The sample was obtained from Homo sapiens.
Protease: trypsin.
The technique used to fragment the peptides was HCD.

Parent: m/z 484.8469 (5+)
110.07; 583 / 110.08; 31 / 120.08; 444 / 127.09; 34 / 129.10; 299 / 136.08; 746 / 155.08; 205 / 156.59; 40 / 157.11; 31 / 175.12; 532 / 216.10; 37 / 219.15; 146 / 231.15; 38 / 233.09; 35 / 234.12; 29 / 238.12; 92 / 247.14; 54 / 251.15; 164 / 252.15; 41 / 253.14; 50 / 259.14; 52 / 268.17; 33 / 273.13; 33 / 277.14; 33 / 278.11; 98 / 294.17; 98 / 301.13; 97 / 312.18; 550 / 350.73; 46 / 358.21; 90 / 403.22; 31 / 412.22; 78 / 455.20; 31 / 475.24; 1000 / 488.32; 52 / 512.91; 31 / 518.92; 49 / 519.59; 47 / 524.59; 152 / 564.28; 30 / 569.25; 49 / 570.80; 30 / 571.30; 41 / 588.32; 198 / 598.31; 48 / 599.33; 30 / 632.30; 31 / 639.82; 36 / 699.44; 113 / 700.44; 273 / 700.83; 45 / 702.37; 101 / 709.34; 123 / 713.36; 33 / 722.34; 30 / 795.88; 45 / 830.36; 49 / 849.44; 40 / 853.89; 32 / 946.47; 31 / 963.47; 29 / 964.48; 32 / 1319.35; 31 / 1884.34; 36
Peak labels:
110.07  immonium H
120.08  immonium F
127.09  internal PG-CO
136.08  immonium Y
155.08  internal PG
156.59  y_2++
157.11  y_1-H2O
175.12  y_1
216.10  internal TN
219.15  internal FV-CO
238.12  y_3++
247.14  internal FV
251.15  internal LH
259.14  b_2-NH3
273.13  internal HY-CO
278.11  internal NY
294.17  y_2-H2O
301.13  internal HY
312.18  y_2
358.21  b_3-NH3
412.22  b_7-NH3++
455.20  internal YPGH
475.24  y_3
488.32  b_4
524.59  b_13+++
569.25  internal PGHYN
570.80  b_10-NH3++
571.30  y_4-NH3
588.32  y_4
632.30  y_9++
700.83  y_11-NH3++
702.37  y_5
709.34  y_11++
849.44  y_6
963.47  y_7
964.48  b_16-H2O++
Peptide: KFVLHTNYPGHYNFNIYHR (almost certain)
Mods: none | Formula: C115H158N32O27 | Monoisotopic mass: 2419.1974 Da | Taxon: Homo sapiens | Order not shown by the fragments: K1-L4, H5-Y8, P9-G10, H11-Y12